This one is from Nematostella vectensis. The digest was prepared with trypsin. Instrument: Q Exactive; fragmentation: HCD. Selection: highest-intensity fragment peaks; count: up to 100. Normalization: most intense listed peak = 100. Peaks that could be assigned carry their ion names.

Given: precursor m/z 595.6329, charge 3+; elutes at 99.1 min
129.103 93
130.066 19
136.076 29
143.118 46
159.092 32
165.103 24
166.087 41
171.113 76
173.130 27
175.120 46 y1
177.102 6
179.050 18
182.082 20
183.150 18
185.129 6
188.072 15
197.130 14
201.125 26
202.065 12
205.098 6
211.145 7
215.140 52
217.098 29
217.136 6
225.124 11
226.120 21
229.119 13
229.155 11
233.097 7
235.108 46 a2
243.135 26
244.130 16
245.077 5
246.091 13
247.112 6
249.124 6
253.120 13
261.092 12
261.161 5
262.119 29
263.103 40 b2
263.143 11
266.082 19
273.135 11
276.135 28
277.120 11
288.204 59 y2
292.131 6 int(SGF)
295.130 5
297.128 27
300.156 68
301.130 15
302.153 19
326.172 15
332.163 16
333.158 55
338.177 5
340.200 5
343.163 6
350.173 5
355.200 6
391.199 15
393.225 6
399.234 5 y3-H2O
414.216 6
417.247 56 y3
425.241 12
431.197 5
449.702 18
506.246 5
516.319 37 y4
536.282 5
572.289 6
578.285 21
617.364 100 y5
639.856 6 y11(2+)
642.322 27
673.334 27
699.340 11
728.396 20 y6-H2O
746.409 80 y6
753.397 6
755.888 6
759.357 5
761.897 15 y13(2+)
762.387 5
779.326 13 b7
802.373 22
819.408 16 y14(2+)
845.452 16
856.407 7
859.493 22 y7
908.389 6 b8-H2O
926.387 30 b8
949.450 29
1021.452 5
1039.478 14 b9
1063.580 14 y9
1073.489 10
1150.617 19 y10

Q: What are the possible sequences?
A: FDEDKSGFLETVELR
Confidence: confident, 99%

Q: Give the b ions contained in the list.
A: b2, b7, b8 and b9.

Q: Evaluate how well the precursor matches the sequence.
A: The calculated m/z equals 595.6282; accordingly, the error equals +7.8 ppm.

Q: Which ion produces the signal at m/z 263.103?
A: m/z 263.103 corresponds to b2, i.e. the first 2 residues (FD), charge 1+.

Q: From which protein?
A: EF-hand domain-containing protein (NEMVEDRAFT_v1g240187, A7RRJ7), residues 111 to 125.